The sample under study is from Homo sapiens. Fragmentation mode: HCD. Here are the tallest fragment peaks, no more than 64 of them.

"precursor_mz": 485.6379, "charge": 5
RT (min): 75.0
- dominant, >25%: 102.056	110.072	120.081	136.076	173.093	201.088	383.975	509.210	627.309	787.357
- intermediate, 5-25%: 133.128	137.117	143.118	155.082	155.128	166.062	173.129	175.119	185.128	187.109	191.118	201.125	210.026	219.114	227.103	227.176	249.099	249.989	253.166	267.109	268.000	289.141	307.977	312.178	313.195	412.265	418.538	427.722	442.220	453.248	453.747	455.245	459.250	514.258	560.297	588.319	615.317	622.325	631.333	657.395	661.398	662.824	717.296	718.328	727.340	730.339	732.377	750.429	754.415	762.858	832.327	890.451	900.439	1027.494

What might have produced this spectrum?
LRSEEDGLAEAPEHGTTATFHR
P(correct): 99%

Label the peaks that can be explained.
102.06 is immonium E, 110.07 is immonium H, 120.08 is immonium F, 155.08 is TA-H2O internal, 173.09 is TA internal, 175.12 is y(1), 185.13 is LA internal, 201.09 is AE internal, 227.10 is PE internal, 249.10 is EH-H2O internal, 253.17 is b(2)-NH3, 267.11 is EH internal, 312.18 is y(2), 418.54 is y(11)^3+, 442.22 is y(12)^3+, 459.25 is y(3), 514.26 is y(9)^2+, 560.30 is y(4), 615.32 is b(5), 627.31 is y(11)^2+, 631.33 is y(5), 662.82 is y(12)^2+, 718.33 is y(13)-H2O^2+, 727.34 is y(13)^2+, 730.34 is b(6), 732.38 is y(6), 762.86 is y(14)^2+, 787.36 is b(7), 890.45 is y(8), 900.44 is b(8), 1027.49 is y(9)

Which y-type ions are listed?
y1, y2, y3, y4, y5, y6, y8, y9, y11, y12, y13 and y14.

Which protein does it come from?
Proprotein convertase subtilisin/kexin type 9 (PCSK9, Q8NBP7), residues 45 to 66.

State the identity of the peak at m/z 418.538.
For m/z 418.538, the assignment is y(11)^3+: the last 11 residues (PEHGTTATFHR), charge 3+.

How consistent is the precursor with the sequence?
Calc. m/z 485.6366, error +2.7 ppm.